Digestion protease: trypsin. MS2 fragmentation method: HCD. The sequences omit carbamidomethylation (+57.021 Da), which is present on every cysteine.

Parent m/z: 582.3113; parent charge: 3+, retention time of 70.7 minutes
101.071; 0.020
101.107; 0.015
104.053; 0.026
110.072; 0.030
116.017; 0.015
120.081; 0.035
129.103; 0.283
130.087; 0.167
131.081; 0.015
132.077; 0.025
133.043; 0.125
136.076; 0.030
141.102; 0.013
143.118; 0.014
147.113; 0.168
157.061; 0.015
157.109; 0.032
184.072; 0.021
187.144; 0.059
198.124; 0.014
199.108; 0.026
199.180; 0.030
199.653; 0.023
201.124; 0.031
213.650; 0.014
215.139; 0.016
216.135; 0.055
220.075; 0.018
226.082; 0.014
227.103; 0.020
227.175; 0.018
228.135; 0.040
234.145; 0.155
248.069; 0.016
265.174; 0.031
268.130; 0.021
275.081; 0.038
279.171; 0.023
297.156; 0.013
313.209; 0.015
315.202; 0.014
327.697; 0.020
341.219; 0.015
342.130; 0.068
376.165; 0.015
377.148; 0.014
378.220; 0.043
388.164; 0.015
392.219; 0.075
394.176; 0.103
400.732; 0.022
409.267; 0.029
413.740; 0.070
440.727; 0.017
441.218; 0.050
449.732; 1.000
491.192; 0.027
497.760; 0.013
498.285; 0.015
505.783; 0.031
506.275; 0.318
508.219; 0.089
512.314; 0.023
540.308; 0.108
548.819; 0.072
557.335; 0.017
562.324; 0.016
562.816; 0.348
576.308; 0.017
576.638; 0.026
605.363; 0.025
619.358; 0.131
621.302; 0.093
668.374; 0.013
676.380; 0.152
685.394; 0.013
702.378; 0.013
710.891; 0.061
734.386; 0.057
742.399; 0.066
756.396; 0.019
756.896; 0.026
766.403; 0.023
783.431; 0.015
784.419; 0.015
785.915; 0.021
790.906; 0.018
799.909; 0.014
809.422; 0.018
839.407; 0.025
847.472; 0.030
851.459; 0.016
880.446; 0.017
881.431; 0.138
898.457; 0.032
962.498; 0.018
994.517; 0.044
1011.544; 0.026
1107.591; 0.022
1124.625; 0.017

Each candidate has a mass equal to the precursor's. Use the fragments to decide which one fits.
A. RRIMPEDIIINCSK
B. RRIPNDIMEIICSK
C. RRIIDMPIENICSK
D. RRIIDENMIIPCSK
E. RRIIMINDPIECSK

Select A (RRIMPEDIIINCSK).

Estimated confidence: 0.99
Fragment annotation: 147.113 [y1], 234.145 [y2], 394.176 [y3], 508.219 [y4], 621.302 [y5], 734.386 [y6], 847.472 [y7], 962.498 [y8], 313.209 [b2], 157.109 [b2²⁺], 213.650 [b3²⁺], 557.335 [b4], 279.171 [b4²⁺], 327.697 [b5²⁺], 783.431 [b6], 392.219 [b6²⁺], 898.457 [b7], 449.732 [b7²⁺], 1011.544 [b8], 506.275 [b8²⁺], 1124.625 [b9], 562.816 [b9²⁺], 619.358 [b10²⁺], 676.380 [b11²⁺], 756.396 [b12²⁺], 799.909 [b13²⁺], 129.103 [y1-H2O], 130.087 [y1-NH3], 216.135 [y2-H2O], 376.165 [y3-H2O], 377.148 [y3-NH3], 491.192 [y4-NH3], 785.915 [y13-H2O²⁺], 409.267 [b3-NH3], 540.308 [b4-NH3], 766.403 [b6-NH3], 880.446 [b7-H2O], 881.431 [b7-NH3], 440.727 [b7-H2O²⁺], 441.218 [b7-NH3²⁺], 994.517 [b8-NH3], 497.760 [b8-NH3²⁺], 1107.591 [b9-NH3], 790.906 [b13-H2O²⁺], 576.308 [precursor-H2O³⁺], 576.638 [precursor-NH3³⁺], 199.108 [int(PE-CO)], 199.180 [int(II-CO)], 220.075 [int(CS-CO)], 227.103 [int(PE)], 227.175 [int(II)], 228.135 [int(IN)], 248.069 [int(CS)], 275.081 [int(NC)], 341.219 [int(IIN)], 342.130 [int(PED)], 388.164 [int(INC)], 498.285 [int(RIMP)], 101.107 [immonium K], 104.053 [immonium M], 133.043 [immonium C(cam)], 756.896 [b12²⁺ iso1]